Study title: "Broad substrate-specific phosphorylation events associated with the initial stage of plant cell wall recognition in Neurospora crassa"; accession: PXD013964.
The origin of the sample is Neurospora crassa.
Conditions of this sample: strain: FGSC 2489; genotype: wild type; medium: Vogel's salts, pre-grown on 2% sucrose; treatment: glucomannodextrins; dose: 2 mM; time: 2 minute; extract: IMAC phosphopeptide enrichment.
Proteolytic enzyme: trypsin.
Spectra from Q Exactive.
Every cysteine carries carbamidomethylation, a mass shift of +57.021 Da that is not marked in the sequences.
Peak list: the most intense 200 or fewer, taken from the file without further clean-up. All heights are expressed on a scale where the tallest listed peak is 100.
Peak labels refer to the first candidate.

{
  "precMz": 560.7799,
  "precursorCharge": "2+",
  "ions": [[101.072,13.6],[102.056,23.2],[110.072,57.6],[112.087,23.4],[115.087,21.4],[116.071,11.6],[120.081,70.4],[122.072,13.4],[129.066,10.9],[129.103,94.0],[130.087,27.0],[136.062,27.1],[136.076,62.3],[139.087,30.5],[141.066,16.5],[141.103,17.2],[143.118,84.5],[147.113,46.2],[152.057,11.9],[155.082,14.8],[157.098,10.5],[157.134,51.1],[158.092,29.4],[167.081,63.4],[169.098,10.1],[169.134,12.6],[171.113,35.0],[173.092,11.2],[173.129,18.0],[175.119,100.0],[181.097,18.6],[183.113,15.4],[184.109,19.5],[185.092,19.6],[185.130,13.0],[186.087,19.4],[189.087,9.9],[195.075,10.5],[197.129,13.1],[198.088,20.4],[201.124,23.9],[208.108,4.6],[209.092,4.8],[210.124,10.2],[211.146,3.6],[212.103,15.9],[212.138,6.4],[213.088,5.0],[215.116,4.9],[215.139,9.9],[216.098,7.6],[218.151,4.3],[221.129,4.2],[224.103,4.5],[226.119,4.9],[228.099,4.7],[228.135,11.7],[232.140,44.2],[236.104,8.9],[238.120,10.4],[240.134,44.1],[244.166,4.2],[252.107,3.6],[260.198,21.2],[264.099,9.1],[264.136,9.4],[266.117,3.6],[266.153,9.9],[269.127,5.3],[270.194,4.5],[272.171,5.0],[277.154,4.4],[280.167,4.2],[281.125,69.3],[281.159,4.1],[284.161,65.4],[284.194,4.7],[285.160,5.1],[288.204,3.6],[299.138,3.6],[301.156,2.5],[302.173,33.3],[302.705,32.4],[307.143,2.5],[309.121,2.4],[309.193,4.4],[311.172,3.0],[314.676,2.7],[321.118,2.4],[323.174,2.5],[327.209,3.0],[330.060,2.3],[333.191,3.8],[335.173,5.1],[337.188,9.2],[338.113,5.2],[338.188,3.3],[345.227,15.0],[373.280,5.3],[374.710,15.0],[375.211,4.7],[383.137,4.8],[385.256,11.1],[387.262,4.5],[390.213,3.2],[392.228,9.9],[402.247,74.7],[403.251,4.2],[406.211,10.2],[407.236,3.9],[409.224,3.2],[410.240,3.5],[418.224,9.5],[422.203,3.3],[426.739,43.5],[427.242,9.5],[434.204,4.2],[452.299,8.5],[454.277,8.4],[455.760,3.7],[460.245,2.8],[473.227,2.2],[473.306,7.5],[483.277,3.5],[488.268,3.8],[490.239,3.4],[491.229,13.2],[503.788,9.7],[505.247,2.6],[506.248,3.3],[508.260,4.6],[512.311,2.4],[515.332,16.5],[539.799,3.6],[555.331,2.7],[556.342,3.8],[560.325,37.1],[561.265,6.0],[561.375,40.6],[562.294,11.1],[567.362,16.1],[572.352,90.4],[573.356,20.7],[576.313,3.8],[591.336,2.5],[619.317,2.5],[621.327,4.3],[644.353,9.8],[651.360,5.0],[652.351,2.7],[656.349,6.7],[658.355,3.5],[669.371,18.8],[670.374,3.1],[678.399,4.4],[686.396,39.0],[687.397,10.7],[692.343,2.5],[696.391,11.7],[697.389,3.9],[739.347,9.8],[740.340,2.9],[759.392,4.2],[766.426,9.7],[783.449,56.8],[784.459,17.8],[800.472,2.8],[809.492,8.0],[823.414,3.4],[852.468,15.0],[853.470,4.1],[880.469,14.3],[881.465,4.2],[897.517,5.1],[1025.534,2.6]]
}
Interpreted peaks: 112.087 (imm. R-NH3); 143.118 (a2); 158.092 (y1-NH3); 171.113 (b2); 175.119 (y1); 215.116 (y2-NH3); 228.135 (internal-GLG); 232.140 (y2); 240.134 (b3-H3PO4); 269.127 (internal-PNG); 337.188 (b4-H3PO4); 338.113 (b3); 338.188 (b4-H3PO4 isotope); 345.227 (y3); 392.228 (y8²⁺); 402.247 (y4); 403.251 (y4 isotope); 426.739 (y9-H3PO4²⁺); 427.242 (y9-H3PO4²⁺ isotope); 483.277 (y10-H3PO4²⁺); 515.332 (y5); 555.331 (y6-NH3); 572.352 (y6); 573.356 (y6 isotope); 669.371 (y7-NH3); 670.374 (y7-NH3 isotope); 686.396 (y7); 687.397 (y7 isotope); 766.426 (y8-NH3); 783.449 (y8); 784.459 (y8 isotope); 852.468 (y9-H3PO4); 853.470 (y9-H3PO4 isotope)
Possible identities:
1. GIS[Phospho]PNGLGIGR | 99%
PTMs: phosphorylation on S3; Formula: C44H78N15O17P; Calculated monoisotopic mass: 1119.5438 Da; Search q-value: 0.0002; From protein: Uncharacterized protein (NCU04862, Q7S383); Protein positions: 270-280; Species: Neurospora crassa; Measured neutral mass: 1119.545 Da; Order not shown by the fragments: G1-I2